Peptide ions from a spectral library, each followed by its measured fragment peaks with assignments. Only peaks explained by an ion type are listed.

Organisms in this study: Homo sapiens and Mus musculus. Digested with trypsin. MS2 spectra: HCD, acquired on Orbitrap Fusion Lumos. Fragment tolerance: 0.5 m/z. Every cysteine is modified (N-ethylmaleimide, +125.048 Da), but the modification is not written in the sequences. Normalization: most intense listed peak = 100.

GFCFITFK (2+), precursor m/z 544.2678
177.11 Th, 100 "a2+"
120.13 Th, 74 "imm F"
883.47 Th, 55 "y6+"
395.20 Th, 35 "y3+"
655.38 Th, 34 "y5+"
884.46 Th, 29 "y6+ M+1"
294.22 Th, 19 "y2+"
508.33 Th, 18 "y4+"
205.11 Th, 16 "b2+"
147.16 Th, 15 "y1+"
656.37 Th, 12 "y5+ M+1"
433.21 Th, 12 "b3+"
129.10 Th, 12 "y1-H2O+"
442.29 Th, 8 "y6++"
396.23 Th, 7 "y3+ M+1"
509.32 Th, 7 "y4+ M+1"
405.17 Th, 4 "a3+"
Assignment confidence: 99%

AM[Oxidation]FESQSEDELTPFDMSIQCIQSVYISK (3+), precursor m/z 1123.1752
234.18 Th, 100 "y2+"
510.31 Th, 77 "y4+"
1293.66 Th, 76 "y10+"
1165.61 Th, 56 "y9+"
696.39 Th, 52 "y6+"
1294.66 Th, 48 "y10+ M+1"
992.64 Th, 47 "y16++"
1166.62 Th, 39 "y9+ M+1"
1493.73 Th, 34 "y12+"
937.57 Th, 31 "y8+"
1366.56 Th, 30 "b12-H2O+"
217.11 Th, 30 "y2-NH3+"
824.40 Th, 29 "y7+"
347.15 Th, 27 "y3+"
1170.54 Th, 26 "b10+"
1283.53 Th, 26 "b11+"
495.24 Th, 25 "b4+"
926.47 Th, 24 "b8+"
216.13 Th, 22 "y2-H2O+"
511.39 Th, 22 "y4+ M+1"
219.05 Th, 22 "b2+"
807.50 Th, 21 "y7-NH3+"
1384.51 Th, 21 "b12+"
679.35 Th, 20 "y6-NH3+"
1276.62 Th, 19 "y10-NH3+"
366.28 Th, 19 "b3+"
1277.70 Th, 18 "y10-NH3+ M+1"
1148.57 Th, 18 "y9-NH3+"
609.39 Th, 17 "y5+"
Assignment confidence: 99%

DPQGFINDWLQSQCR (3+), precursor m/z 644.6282
746.28 Th, 100 "y5+"
618.28 Th, 85 "y4+"
545.29 Th, 67 "b5+"
159.12 Th, 65 "imm W"
887.37 Th, 46 "b8+"
859.31 Th, 42 "y6+"
619.47 Th, 36 "y4+ M+1"
523.35 Th, 33 "y7++"
213.14 Th, 31 "b2+"
747.28 Th, 26 "y5+ M+1"
1073.52 Th, 25 "b9+"
537.38 Th, 25 "b9++"
658.38 Th, 23 "b6+"
888.33 Th, 20 "b8+ M+1"
341.10 Th, 18 "b3+"
398.11 Th, 15 "b4+"
Assignment confidence: 99%

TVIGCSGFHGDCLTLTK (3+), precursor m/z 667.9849
173.15 Th, 100 "a2+"
901.60 Th, 67 "y15++"
845.20 Th, 58 "y14++"
201.17 Th, 41 "b2+"
659.21 Th, 14 "y11++"
248.17 Th, 14 "y2+"
975.50 Th, 13 "y8+"
361.35 Th, 12 "y3+"
702.59 Th, 11 "y12++"
1112.59 Th, 11 "y9+"
557.10 Th, 10 "y9++"
816.66 Th, 10 "y13++"
803.43 Th, 9 "y6+"
714.32 Th, 8 "b12++"
Assignment confidence: 99%

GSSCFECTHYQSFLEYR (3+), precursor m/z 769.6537
1038.71 Th, 100 "y14++"
924.85 Th, 81 "y13++"
338.19 Th, 79 "y2+"
942.51 Th, 70 "y7+"
850.95 Th, 68 "y12++"
672.34 Th, 63 "y10++"
622.06 Th, 57 "y9++"
786.70 Th, 41 "y11++"
1105.60 Th, 31 "y8+"
175.07 Th, 27 "y1+"
1082.11 Th, 20 "y15++"
943.60 Th, 18 "y7+ M+1"
467.29 Th, 17 "y3+"
Assignment confidence: 99%